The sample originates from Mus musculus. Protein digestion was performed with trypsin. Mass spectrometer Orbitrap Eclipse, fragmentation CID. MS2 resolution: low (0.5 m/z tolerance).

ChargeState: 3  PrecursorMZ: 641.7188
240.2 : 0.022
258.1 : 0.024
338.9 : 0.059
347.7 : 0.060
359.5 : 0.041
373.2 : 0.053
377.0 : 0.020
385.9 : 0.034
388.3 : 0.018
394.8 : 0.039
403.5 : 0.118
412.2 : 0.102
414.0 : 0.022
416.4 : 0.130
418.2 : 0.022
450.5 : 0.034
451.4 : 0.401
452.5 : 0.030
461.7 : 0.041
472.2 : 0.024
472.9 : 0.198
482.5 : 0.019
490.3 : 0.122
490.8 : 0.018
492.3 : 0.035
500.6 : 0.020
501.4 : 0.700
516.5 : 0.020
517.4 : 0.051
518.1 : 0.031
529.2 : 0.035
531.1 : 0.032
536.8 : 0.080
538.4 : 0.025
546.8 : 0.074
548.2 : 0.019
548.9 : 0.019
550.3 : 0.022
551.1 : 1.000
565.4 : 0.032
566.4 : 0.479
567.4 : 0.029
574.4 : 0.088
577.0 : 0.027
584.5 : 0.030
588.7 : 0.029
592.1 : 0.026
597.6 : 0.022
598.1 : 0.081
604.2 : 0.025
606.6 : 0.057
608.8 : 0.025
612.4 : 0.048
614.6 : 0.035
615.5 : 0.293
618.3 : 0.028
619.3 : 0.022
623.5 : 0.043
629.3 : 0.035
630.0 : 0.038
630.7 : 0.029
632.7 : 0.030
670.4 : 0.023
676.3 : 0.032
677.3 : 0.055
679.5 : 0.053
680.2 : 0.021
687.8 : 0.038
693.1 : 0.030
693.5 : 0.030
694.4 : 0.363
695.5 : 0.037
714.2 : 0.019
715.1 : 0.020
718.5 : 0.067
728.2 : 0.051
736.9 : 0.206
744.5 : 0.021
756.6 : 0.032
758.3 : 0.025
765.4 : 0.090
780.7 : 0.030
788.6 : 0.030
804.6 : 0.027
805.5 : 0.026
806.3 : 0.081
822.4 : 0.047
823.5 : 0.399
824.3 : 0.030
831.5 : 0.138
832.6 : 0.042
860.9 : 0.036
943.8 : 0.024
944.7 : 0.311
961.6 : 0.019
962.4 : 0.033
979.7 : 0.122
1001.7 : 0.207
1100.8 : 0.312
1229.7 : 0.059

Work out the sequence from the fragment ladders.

Since the precursor at m/z 641.7188 has charge 3+, its neutral mass is 1922.135 Da.

Starting from water plus a proton (19.018), the y series reads from the C-terminus:
y1 451.4: +432.4 = K(+304.21)
y2 566.4: +115.0 = D
y3 694.4: +128.0 = Q
y4 823.5: +129.1 = E
y 979.7: +156.2 = a gap that fits R, or G + V (order open)
What remains between the final y ion and the whole peptide (MH+)? 943.4 = an open gap

In the b series, reading runs from the N-terminus and begins at a proton (1.007):
b2 517.4: +516.4 = a gap that fits D + P, or L/I + V, after taking off the terminal +304.21 (order open)
b4 718.5: +201.1 = a gap that fits N + S (order open)
b5 831.5: +113.0 = L/I
b6 944.7: +113.2 = L/I
b7 1001.7: +57.0 = G
b8 1100.8: +99.1 = V
b9 1229.7: +128.9 = E
How far from the last b ion to MH+ minus water? 675.4 = an open gap

So far the sequence reads [516.4][201.1]LLGVEQDK(+304.21), with masses in place of the unread parts. Mass does not tell L from I, so L stands for either.

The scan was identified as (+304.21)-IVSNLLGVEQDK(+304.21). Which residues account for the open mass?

516.4: (+304.21)-IV, 516.360 by calculation
201.1: SN, 201.075 by calculation
Whole peptide: calculated 1922.133 Da, measured 1922.135.

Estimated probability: 99%
Ion assignments: 551.1 is b8++; 501.4 is b7++; 566.4 is y2; 451.4 is y1; 823.5 is y4; 694.4 is y3; 1100.8 is b8; 944.7 is b6; 615.5 is b9++; 1001.7 is b7; 736.9 is b11++; 472.9 is b6++; 831.5 is b5; 416.4 is b5++; 979.7 is y6; 490.3 is y6++; 412.2 is y4++; 718.5 is b4; 1229.7 is b9; 679.5 is b10++; 517.4 is b2; 832.6 is b5 isotope; 695.5 is y3 isotope; 452.5 is y1 isotope; 824.3 is y4 isotope; 567.4 is y2 isotope